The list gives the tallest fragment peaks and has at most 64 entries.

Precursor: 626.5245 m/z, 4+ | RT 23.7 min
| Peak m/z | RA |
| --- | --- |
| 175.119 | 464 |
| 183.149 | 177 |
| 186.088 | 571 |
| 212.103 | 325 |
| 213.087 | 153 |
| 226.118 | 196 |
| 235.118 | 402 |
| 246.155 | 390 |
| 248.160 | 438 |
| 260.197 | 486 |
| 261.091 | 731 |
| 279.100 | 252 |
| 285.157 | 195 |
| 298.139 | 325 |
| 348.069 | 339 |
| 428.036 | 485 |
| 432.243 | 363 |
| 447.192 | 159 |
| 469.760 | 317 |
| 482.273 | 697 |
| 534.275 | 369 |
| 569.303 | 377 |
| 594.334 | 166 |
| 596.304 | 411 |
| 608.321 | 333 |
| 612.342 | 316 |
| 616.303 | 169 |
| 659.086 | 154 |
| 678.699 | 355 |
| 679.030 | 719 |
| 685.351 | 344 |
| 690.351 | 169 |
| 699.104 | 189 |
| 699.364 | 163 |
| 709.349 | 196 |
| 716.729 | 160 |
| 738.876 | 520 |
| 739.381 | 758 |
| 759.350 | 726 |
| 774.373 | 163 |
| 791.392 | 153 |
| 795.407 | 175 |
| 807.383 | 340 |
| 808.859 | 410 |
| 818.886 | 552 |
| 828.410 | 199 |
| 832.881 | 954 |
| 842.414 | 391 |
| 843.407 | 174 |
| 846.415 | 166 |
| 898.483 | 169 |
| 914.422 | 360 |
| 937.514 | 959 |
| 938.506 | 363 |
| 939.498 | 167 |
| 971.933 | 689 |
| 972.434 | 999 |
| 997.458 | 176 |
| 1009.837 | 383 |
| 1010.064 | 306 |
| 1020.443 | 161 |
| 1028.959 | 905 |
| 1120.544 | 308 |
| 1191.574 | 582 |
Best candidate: VGEFHYLHHAPDGGFYDNPAEM - strong
PTMs: none
Elemental formula: C114H151N29O34S
Error: -0.4 ppm
Bonds covered: 9 of 21
From protein: N-formimino-L-glutamate deiminase (CCNA_01012, A0A0H3C6Y1)
Peak assignments:
| m/z | ion |
|---|---|
| 972.434 | b17++ 13C |
| 832.881 | b15++ |
| 1028.959 | b18++ |
| 261.091 | y2-H2O+ |
| 759.350 | b14++ |
| 971.933 | b17++ |
| 1191.574 | b10+ |
| 914.422 | b16++ |
| 298.139 | int(PAE) |
| 1120.544 | b9+ |
| 279.100 | y2+ |
| 828.410 | b7-H2O+ |
| 846.415 | b7+ |
| 1020.443 | b18-NH3++ |
| 447.192 | y4+ |

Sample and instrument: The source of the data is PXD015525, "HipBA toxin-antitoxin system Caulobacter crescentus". Species: Caulobacter vibrioides NA1000. The study examines three hipBA toxin-antitoxin modules in Caulobacter crescentus and their role in antibiotic persistence and phosphorylation of aminoacyl-tRNA synthetases. These runs are an initial phosphoproteome of unstressed wild-type NA1000 in exponential growth, analysed as strong cation exchange fractions enriched for phosphopeptides. The protease here was trypsin. The instrument in this experiment was Q Exactive; ions were fragmented by HCD.